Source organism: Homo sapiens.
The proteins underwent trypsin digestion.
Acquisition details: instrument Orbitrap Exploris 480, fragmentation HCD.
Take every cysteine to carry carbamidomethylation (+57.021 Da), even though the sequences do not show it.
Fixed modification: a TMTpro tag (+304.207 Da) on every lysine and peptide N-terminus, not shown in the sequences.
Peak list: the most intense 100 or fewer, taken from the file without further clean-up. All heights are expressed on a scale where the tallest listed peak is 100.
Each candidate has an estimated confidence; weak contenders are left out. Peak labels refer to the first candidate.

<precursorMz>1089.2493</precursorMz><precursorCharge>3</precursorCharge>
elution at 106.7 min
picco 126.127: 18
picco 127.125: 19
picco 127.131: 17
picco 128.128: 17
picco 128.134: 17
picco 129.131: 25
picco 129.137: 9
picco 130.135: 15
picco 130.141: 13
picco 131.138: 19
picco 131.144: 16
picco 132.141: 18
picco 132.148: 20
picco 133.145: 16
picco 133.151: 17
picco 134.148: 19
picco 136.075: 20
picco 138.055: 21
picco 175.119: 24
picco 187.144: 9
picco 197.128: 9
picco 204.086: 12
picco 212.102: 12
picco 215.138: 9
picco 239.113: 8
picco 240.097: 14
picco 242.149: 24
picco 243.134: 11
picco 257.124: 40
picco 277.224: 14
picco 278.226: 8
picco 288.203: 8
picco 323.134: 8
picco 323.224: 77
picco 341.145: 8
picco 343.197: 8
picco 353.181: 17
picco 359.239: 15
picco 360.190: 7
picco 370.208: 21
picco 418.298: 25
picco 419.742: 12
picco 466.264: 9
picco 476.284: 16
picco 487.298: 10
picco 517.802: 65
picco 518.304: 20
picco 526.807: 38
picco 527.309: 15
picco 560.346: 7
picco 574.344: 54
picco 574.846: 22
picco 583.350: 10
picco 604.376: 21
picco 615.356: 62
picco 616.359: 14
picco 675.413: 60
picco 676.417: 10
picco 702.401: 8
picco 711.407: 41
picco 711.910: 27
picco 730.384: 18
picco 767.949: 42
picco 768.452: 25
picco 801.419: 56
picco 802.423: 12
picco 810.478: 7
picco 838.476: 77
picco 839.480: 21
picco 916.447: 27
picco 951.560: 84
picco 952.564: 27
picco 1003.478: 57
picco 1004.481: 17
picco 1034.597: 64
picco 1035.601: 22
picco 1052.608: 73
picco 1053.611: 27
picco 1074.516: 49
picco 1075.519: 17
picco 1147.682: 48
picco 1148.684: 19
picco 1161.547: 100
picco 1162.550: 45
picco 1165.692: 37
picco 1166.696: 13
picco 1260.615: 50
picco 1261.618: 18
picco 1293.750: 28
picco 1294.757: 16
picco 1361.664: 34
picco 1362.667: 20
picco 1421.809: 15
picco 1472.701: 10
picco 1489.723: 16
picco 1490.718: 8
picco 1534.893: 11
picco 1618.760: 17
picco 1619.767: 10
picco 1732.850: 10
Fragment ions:
| m/z | ion |
|---|---|
| 175.119 | y1 +R |
| 288.203 | y2 +L |
| 359.239 | y3 +A |
| 487.298 | y4 +Q |
| 615.356 | y5 +Q |
| 730.384 | y6 +D |
| 801.419 | y7 +A |
| 916.447 | y8 +D |
| 1003.478 | y9 +S |
| 1074.516 | y10 +A |
| 1161.547 | y11 +S |
| 1260.615 | y12 +V |
| 1361.664 | y13 +T |
| 1489.723 | y14 +Q |
| 1618.760 | y15 +E |
| 418.298 | b1 +L |
| 604.376 | b2 +W |
| 675.413 | b3 +A |
| 838.476 | b4 +Y |
| 951.560 | b5 +L |
| 1052.608 | b6 +T |
| 1165.692 | b7 +I |
| 1293.750 | b8 +Q |
| 1421.809 | b9 +Q |
| 1534.893 | b10 +L |
| 1472.701 | y14-NH3 |
| 1034.597 | b6-H2O |
| 1147.682 | b7-H2O |
| 810.478 | a4 |
| 187.144 | int. LT-CO |
| 197.128 | int. LT-H2O |
| 215.138 | int. LT |
| 242.149 | int. IQ |
| 243.134 | int. LE |
| 257.124 | int. QQ |
| 343.197 | int. TIQ |
| 370.208 | int. IQQ |
| 136.075 | Imm-Y |
| 126.127 | reporter |
| 127.125 | reporter |
| 127.131 | reporter |
| 128.128 | reporter |
| 128.134 | reporter |
| 129.131 | reporter |
| 129.137 | reporter |
| 130.135 | reporter |
| 130.141 | reporter |
| 131.138 | reporter |
| 131.144 | reporter |
| 132.141 | reporter |
| 132.148 | reporter |
| 133.145 | reporter |
| 133.151 | reporter |
| 134.148 | reporter |
| 616.359 | y5 M+1 |
| 676.417 | b3 M+1 |
| 802.423 | y7 M+1 |
| 839.480 | b4 M+1 |
| 952.564 | b5 M+1 |
| 1004.481 | y9 M+1 |
| 1035.601 | b6-H2O M+1 |
| 1053.611 | b6 M+1 |
| 1075.519 | y10 M+1 |
| 1148.684 | b7-H2O M+1 |
| 1162.550 | y11 M+1 |
| 1166.696 | b7 M+1 |
| 1261.618 | y12 M+1 |
| 1294.757 | b8 M+1 |
| 1362.667 | y13 M+1 |
| 1490.718 | y14 M+1 |
| 1619.767 | y15 M+1 |
Putative peptide: LWAYLTIQQLLEQTVSASDADQQALR - secure
PTMs: only the fixed ones; Elemental formula: C139[13C]7H234N36[15N]2O46; Theoretical neutral mass: 3264.7315 Da; Explained intensity: 75%; Taxon: Homo sapiens; Observed mass: 3264.726 Da; Order not shown by the fragments: none